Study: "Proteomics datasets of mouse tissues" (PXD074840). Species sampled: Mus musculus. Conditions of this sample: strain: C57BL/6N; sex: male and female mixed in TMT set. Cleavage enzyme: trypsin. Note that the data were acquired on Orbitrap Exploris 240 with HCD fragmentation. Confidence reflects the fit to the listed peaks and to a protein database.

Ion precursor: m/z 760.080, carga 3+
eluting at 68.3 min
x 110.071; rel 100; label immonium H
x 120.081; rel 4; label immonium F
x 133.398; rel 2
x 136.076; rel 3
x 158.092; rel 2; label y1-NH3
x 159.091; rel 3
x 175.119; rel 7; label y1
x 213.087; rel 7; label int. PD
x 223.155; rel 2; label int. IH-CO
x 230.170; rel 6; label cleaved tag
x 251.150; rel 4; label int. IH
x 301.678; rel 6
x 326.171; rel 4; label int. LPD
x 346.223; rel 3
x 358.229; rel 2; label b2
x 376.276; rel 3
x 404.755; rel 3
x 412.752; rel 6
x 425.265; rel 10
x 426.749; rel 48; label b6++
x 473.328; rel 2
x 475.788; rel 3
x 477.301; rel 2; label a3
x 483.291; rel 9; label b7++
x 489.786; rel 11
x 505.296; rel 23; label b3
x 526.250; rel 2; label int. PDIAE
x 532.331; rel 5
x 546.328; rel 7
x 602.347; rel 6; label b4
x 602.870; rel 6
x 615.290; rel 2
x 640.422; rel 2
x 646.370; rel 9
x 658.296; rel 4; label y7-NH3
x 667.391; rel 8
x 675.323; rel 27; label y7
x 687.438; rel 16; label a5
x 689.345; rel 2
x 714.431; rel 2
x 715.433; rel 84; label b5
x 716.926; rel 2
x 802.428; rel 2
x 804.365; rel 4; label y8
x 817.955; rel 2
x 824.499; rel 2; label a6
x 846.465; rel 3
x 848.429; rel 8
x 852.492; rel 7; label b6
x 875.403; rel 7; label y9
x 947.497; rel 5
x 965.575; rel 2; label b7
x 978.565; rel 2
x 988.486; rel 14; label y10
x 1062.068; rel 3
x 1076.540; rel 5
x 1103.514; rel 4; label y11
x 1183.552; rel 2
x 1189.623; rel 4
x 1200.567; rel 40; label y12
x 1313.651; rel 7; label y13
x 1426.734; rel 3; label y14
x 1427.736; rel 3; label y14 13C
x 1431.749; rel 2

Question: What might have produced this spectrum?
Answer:
- (tmt)-AGFPIHLLPDIAEPGSMAGR	0.99
Looks chimeric with: (tmt)-K(tmt)FDEILEVSDGIMVAR, 3+, precursor 760.76. Ions: y6 646.370, y8 848.429, y9 947.497, b4 978.565, y10 1076.540, y11 1189.623, y13 1431.749